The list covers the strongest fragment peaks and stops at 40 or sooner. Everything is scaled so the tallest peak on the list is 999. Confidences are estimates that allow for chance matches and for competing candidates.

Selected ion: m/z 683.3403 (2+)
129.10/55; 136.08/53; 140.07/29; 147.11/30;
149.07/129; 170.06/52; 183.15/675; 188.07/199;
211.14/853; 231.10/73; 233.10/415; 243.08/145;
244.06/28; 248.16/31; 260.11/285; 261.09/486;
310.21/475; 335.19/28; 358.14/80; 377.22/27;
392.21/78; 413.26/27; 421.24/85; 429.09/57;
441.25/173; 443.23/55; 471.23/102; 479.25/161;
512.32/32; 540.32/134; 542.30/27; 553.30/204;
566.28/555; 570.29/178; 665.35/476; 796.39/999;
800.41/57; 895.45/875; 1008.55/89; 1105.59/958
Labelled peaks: 129.10 [y1-H2O] | 147.11 [y1] | 183.15 [int. PL-CO] | 211.14 [int. PL] | 233.10 [a2] | 243.08 [b2-H2O] | 244.06 [b2-NH3] | 248.16 [y2] | 261.09 [b2] | 310.21 [int. PLV] | 335.19 [y3] | 358.14 [b3] | 392.21 [y4] | 441.25 [int. PLVM] | 443.23 [a4] | 471.23 [b4] | 479.25 [y5] | 540.32 [int. PLVMV] | 542.30 [a5] | 553.30 [y11++] | 566.28 [y6] | 570.29 [b5] | 665.35 [y7] | 796.39 [y8] | 800.41 [b7] | 895.45 [y9] | 1008.55 [y10] | 1105.59 [y11]
Best candidate: MQ(+0.98)PLVMVSSGSTK 99%
PTMs: deamidation on Q2; Formula: C57H100N14O20S2; Calculated mass: 1364.6680 Da; Matched intensity: 89%; Source protein: Cingulin (CGN, Q9P2M7); Location: 344-356; Taxon: Homo sapiens; Measured neutral mass: 1364.666 Da

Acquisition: The analysed material came from Homo sapiens. The peptides result from digestion with trypsin. The fragmentation method was HCD.